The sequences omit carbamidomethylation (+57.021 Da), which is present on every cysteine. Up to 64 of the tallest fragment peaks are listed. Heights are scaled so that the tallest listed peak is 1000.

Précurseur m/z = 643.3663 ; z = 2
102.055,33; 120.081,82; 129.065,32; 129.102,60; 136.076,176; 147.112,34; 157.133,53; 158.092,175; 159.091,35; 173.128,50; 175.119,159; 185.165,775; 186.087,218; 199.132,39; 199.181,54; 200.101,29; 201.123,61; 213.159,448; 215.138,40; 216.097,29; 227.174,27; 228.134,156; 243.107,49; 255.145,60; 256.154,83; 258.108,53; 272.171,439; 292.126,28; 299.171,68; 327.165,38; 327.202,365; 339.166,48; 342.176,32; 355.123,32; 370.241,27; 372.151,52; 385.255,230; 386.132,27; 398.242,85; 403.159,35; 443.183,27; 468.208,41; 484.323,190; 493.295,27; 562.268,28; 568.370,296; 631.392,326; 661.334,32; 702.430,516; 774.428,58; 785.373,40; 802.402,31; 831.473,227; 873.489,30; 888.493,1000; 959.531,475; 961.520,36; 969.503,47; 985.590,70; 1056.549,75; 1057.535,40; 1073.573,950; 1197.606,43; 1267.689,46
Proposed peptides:
- VLNAGEAFVIPR (prob. 0.99)
Molecular formula: C59H96N16O16
Monoisotopic mass: 1284.7190 Da
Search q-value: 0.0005
Measured neutral mass: 1284.718 Da
Stretches of unproven order: V1-L2
Assigned peaks: 175.12 [y1 +R]; 272.17 [y2 +P]; 385.26 [y3 +I]; 484.32 [y4 +V]; 631.39 [y5 +F]; 702.43 [y6 +A]; 831.47 [y7 +E]; 888.49 [y8 +G]; 959.53 [y9 +A]; 1073.57 [y10 +N]; 213.16 [b2 +VL]; 327.20 [b3 +N]; 398.24 [b4 +A]; 802.40 [b8]; 158.09 [y1-17]; 255.15 [y2-17]; 1056.55 [y10-17]; 185.17 [a2]; 129.07 [int. AG]; 186.09 [int. NA]; 228.13 [int. LN]; 243.11 [int. NAG]; 258.11 [int. AGE]; 299.17 [int. LNA]; 372.15 [int. NAGE]; 102.06 [Imm-E]; 120.08 [Imm-F]

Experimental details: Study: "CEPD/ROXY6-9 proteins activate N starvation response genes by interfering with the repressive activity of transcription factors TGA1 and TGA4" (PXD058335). Sample source (organism): Arabidopsis thaliana. Recorded for this sample: strain: Col-0; material: root; treatment: biotin 150 µM, 1 h; extract: streptavidin pull-down of biotinylated proteins. The enzyme used for digestion was trypsin. The measurements were made on Q Exactive HF. Fragment peaks have been charge-reduced to 1+ wherever their charge could be determined.